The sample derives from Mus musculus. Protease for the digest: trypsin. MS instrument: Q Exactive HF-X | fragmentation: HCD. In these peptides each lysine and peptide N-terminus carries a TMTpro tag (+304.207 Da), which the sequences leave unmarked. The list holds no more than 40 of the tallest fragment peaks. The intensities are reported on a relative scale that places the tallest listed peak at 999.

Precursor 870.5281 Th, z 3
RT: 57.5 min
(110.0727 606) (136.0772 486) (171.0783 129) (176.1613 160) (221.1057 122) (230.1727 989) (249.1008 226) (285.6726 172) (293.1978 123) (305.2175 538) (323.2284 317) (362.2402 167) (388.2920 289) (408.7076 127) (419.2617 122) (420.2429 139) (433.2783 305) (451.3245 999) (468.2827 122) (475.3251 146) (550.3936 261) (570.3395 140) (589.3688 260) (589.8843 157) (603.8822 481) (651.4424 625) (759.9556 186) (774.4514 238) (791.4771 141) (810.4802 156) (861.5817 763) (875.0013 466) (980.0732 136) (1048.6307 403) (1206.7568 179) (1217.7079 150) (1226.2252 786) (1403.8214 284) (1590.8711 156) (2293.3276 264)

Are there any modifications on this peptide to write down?
None to report.

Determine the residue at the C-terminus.
The residue is lysine (K).

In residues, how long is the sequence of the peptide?
17 amino acid residues.

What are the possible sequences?
- GLNGQKPSGATEPITVK [99%]

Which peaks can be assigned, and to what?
{"y1": 451.3245, "y2": 550.3936, "y3": 651.4424, "y5": 861.5817, "y11": 1403.8214, "b1": 362.2402, "b2": 475.3251, "b3": 589.3688, "b5": 774.4514, "b6": 1206.7568, "b6(2+)": 603.8822, "b10(2+)": 759.9556, "b11(2+)": 810.4802, "b12(2+)": 875.0013, "b14(2+)": 980.0732, "intact tag": 305.2175}

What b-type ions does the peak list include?
b1, b2, b3, b5, b6, b10, b11, b12 and b14.

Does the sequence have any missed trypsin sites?
Missed cleavages: none.

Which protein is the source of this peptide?
ELAV-like protein 4 (Elavl4, Q61701), residues 197 to 213.